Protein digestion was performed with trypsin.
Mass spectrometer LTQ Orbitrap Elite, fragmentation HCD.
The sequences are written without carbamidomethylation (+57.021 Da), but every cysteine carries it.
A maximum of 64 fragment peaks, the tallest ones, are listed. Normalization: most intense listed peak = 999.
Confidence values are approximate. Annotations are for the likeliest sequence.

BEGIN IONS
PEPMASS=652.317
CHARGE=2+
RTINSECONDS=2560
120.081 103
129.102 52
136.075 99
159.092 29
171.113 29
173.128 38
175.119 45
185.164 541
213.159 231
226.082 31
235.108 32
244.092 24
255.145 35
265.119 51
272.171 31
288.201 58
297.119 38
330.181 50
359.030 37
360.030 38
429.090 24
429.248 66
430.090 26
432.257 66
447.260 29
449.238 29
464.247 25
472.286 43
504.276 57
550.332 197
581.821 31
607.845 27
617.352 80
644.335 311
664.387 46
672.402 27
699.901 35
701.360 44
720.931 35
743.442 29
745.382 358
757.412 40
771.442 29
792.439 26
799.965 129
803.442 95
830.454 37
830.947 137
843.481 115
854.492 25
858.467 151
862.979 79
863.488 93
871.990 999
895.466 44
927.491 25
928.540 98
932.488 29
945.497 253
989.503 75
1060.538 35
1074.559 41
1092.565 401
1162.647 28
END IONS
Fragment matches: 175.119 y1 +R, 288.201 y2 +L, 504.276 y4 +TD, 617.352 y5 +L, 803.442 y6 +W, 932.488 y7 +E, 989.503 y8 +G, 1060.538 y9 +A, 244.092 b2 +EN, 226.082 b2-H2O, 297.119 b3-H2O, 159.092 immonium W
Best candidate: ENAGEWLTDLR (90%)
PTMs: none; Theoretical neutral mass: 1302.6204 Da; Backbone bonds with an ion: 8 of 10; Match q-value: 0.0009; Precursor neutral mass: 1302.619 Da